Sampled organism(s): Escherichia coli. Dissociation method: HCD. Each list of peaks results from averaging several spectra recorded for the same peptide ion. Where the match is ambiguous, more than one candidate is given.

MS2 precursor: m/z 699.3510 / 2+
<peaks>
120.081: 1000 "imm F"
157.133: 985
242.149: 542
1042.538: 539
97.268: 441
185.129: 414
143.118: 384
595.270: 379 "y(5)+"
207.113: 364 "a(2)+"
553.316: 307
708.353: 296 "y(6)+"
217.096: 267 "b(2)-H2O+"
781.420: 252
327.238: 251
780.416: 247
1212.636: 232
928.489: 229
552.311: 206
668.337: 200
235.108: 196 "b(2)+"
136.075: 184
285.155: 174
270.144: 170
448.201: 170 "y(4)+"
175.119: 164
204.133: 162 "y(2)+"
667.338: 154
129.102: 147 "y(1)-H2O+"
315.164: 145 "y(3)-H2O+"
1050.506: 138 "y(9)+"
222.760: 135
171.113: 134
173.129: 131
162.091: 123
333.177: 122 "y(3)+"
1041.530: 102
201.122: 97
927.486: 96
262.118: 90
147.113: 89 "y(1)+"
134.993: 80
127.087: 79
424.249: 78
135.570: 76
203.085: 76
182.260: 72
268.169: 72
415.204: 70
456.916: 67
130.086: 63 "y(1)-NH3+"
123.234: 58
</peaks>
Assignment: FSLDNLIFDEGK - 99%
Molecular formula: C64H96N14O21
Calculated mass: 1396.6874 Da